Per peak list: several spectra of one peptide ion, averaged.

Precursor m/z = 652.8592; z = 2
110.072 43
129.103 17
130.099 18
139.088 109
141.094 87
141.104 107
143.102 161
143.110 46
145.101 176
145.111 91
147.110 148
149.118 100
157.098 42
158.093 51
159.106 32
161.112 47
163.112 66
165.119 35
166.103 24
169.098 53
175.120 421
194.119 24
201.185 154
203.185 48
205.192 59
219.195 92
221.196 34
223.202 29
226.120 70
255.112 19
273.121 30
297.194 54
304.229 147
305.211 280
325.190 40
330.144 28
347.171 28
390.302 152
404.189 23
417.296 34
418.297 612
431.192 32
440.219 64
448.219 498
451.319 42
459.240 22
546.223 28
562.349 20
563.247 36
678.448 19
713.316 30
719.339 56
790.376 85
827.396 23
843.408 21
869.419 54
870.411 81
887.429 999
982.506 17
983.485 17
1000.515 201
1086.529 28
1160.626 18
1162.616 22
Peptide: [iTRAQ8plex]-IPAGVDTGDR (0.99)
Mods: an iTRAQ 8-plex tag on the N-terminus
Formula: C48[13C]7H93N16[15N]O19
Theoretical neutral mass: 1303.7039 Da
Organism: Escherichia coli
Fragment assignments:
110.072 43 ?
129.103 17 GV-CO internal
130.099 18 ?
139.088 109 ?
141.094 87 ?
141.104 107 PA-CO internal
143.102 161 ?
143.110 46 ?
145.101 176 ?
145.111 91 ?
147.110 148 ?
149.118 100 ?
157.098 42 GV internal
158.093 51 y1-NH3
159.106 32 ?
161.112 47 ?
163.112 66 ?
165.119 35 ?
166.103 24 ?
169.098 53 PA internal
175.120 421 y1
194.119 24 ?
201.185 154 ?
203.185 48 ?
205.192 59 ?
219.195 92 ?
221.196 34 ?
223.202 29 ?
226.120 70 PAG internal
255.112 19 ?
273.121 30 y2-NH3
297.194 54 ?
304.229 147 ?
305.211 280 tag ion
325.190 40 PAGV internal
330.144 28 y3-NH3
347.171 28 y3
390.302 152 a1
404.189 23 ?
417.296 34 ?
418.297 612 b1
431.192 32 y4-NH3
440.219 64 PAGVD internal
448.219 498 y4
451.319 42 ?
459.240 22 ?
546.223 28 y5-NH3
562.349 20 ?
563.247 36 y5
678.448 19 ?
713.316 30 ?
719.339 56 y7
790.376 85 y8
827.396 23 ?
843.408 21 ?
869.419 54 y9-H2O
870.411 81 y9-NH3
887.429 999 y9
982.506 17 ?
983.485 17 ?
1000.515 201 ?
1086.529 28 ?
1160.626 18 ?
1162.616 22 ?

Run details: Species: Escherichia coli. Fragmentation: HCD.